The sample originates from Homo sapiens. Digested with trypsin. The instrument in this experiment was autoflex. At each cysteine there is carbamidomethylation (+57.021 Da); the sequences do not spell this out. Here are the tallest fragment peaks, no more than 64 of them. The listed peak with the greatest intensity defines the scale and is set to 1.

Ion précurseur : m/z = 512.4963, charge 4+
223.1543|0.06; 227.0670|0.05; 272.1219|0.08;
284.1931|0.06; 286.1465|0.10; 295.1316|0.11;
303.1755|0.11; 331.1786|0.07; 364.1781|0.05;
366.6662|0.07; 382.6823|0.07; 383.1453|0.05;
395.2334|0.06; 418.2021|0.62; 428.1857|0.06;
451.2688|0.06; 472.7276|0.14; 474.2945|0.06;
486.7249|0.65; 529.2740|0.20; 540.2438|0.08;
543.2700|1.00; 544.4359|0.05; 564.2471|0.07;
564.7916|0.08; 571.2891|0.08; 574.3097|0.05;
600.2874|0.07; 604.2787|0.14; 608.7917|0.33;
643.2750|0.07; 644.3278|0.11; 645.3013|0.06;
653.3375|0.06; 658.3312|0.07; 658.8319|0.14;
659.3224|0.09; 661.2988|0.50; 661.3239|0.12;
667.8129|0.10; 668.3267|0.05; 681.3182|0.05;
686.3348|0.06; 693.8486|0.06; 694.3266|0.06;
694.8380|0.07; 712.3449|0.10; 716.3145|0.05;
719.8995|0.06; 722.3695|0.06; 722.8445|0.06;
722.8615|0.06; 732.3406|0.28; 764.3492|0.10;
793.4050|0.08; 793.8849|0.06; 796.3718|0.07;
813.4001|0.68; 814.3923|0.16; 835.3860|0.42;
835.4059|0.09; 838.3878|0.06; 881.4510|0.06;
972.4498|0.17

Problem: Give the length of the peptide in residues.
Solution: Residue count: 17.

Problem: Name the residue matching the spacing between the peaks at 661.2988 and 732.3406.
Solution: The gap equals 71.0418 and corresponds to alanine (A), which has a residue mass of 71.0371.

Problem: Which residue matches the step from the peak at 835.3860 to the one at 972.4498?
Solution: That is a gap of 137.0638, so it matches histidine (H) (residue mass 137.0589).

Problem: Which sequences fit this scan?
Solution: YREDLSAHLMVAGWDQR
Reliability: 99%

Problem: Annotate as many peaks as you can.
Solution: 303.1755 y2 +QR | 418.2021 y3 +D | 604.2787 y4 +W | 661.2988 y5 +G | 732.3406 y6 +A | 564.2471 b4 | 764.3492 b6 +LS | 382.6823 b6^2 | 835.3860 b7 +A | 972.4498 b8 +H | 486.7249 b8^2 | 543.2700 b9^2 +L | 608.7917 b10^2 +M | 658.3312 b11^2 +V | 693.8486 b12^2 +A | 722.3695 b13^2 +G | 286.1465 y2-17 | 813.4001 y7-18 | 814.3923 y7-17 | 472.7276 y8-18^2 | 529.2740 y9-18^2 | 659.3224 b5-18 | 600.2874 b10-17^2